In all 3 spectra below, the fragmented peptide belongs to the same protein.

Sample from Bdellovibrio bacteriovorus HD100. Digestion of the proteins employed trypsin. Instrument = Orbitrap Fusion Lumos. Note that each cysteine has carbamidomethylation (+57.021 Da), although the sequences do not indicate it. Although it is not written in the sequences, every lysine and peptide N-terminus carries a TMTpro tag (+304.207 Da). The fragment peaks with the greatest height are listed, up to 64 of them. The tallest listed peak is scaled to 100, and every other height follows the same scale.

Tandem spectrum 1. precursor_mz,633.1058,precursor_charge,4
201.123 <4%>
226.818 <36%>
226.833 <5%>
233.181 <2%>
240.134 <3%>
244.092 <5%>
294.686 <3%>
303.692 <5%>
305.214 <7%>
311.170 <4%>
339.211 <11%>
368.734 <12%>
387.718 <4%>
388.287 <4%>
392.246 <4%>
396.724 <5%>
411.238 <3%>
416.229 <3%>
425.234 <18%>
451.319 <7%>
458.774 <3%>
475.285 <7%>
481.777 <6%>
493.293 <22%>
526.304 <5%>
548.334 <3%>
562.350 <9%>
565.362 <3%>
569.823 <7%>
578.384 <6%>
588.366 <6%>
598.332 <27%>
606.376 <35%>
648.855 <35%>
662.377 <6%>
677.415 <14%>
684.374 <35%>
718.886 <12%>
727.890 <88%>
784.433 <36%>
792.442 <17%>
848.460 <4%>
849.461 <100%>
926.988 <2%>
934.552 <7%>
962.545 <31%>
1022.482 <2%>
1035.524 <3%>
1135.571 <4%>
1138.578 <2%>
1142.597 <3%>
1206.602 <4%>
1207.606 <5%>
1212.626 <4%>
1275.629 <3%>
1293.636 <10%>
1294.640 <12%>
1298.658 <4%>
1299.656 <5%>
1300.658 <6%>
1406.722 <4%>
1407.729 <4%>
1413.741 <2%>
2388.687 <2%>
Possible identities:
#1 STLADGLLSATGSLSDREK - 0.99
Ion assignments:
m/z 201.123: int LS
m/z 244.092: int ADG
m/z 305.214: cleaved tag
m/z 368.734: y3++
m/z 392.246: b1
m/z 451.319: y1
m/z 475.285: b2-H2O
m/z 493.293: b2
m/z 526.304: y6++
m/z 562.350: y2-H2O
m/z 569.823: y7++
m/z 578.384: a3
m/z 588.366: b3-H2O
m/z 598.332: y8++
m/z 606.376: b3
m/z 648.855: y9++
m/z 677.415: b4
m/z 684.374: y10++
m/z 718.886: y11-H2O++
m/z 727.890: y11++
m/z 784.433: y12++
m/z 792.442: b5
m/z 849.461: b6
m/z 934.552: a7
m/z 962.545: b7

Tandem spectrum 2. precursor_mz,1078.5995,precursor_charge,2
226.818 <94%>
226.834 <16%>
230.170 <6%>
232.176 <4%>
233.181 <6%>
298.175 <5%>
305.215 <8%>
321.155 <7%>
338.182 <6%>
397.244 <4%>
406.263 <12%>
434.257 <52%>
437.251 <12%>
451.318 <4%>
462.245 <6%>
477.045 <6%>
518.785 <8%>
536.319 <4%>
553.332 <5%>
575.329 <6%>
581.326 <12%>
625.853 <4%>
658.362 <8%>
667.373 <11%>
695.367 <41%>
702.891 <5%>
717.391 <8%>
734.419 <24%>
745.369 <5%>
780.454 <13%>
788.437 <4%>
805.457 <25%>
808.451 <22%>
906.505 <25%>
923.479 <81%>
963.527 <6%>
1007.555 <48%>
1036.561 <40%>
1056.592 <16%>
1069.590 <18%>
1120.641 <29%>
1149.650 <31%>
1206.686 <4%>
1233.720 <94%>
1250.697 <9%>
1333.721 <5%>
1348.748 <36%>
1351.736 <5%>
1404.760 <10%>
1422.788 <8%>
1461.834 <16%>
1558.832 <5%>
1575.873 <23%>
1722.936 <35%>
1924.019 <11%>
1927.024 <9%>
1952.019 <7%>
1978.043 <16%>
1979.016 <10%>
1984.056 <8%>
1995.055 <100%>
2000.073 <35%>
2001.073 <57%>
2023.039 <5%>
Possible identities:
#1 EFNLDLITTAPTVVYR - 0.99
Ion assignments:
m/z 298.175: int PTV
m/z 305.215: cleaved tag
m/z 321.155: y2-NH3
m/z 338.182: y2
m/z 397.244: int PTVV
m/z 406.263: a1
m/z 434.257: b1
m/z 437.251: y3
m/z 536.319: y4
m/z 553.332: a2
m/z 581.326: b2
m/z 667.373: a3
m/z 695.367: b3
m/z 717.391: y6-NH3
m/z 734.419: y6
m/z 780.454: a4
m/z 788.437: y14++
m/z 805.457: y7
m/z 808.451: b4
m/z 906.505: y8
m/z 923.479: b5
m/z 1007.555: y9
m/z 1036.561: b6
m/z 1069.590: precursor-H2O++
m/z 1120.641: y10
m/z 1149.650: b7
m/z 1233.720: y11
m/z 1250.697: b8
m/z 1333.721: b9-H2O
m/z 1348.748: y12
m/z 1351.736: b9
m/z 1404.760: b10-H2O
m/z 1422.788: b10
m/z 1461.834: y13
m/z 1575.873: y14
m/z 1722.936: y15

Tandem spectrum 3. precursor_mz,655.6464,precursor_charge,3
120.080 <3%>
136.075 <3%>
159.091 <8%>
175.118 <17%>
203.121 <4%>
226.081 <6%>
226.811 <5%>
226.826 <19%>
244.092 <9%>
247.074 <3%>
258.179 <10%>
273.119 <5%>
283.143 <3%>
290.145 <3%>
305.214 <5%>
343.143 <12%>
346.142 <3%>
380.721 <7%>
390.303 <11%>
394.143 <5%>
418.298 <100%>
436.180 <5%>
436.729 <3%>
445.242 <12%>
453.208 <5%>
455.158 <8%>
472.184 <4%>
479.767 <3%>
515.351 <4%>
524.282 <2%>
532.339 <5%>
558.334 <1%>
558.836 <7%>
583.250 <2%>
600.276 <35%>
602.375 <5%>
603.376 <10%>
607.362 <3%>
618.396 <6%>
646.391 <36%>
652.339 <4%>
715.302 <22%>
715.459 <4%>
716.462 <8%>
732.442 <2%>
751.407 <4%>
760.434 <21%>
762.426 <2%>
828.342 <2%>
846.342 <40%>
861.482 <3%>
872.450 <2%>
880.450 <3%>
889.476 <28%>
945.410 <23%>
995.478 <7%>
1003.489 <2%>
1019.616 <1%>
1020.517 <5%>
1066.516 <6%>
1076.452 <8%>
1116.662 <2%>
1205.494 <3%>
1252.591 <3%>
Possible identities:
#1 LPMNEMVMDFYDR - 0.99
Ion assignments:
m/z 120.080: F immonium
m/z 136.075: Y immonium
m/z 175.118: y1
m/z 226.081: int NE-H2O
m/z 244.092: int NE
m/z 247.074: int MD
m/z 273.119: y2-NH3
m/z 290.145: y2
m/z 305.214: cleaved tag
m/z 343.143: int PMN
m/z 346.142: int VMD
m/z 390.303: a1
m/z 394.143: int MDF
m/z 418.298: b1
m/z 436.180: y3-NH3
m/z 453.208: y3
m/z 472.184: int PMNE
m/z 515.351: b2
m/z 583.250: y4-NH3
m/z 600.276: y4
m/z 618.396: a3
m/z 646.391: b3
m/z 715.302: y5
m/z 732.442: a4
m/z 760.434: b4
m/z 846.342: y6
m/z 861.482: a5
m/z 872.450: b5-NH3
m/z 889.476: b5
m/z 945.410: y7
m/z 1003.489: b6-NH3
m/z 1020.517: b6
m/z 1076.452: y8
m/z 1205.494: y9

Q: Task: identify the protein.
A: Elongation factor 4 (lepA, P60930).

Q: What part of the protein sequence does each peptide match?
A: STLADGLLSATGSLSDREK (20-38), EFNLDLITTAPTVVYR (360-375), LPMNEMVMDFYDR (448-460).

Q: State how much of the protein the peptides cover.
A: The coverage comes to 48 of 599 residues, or 8%.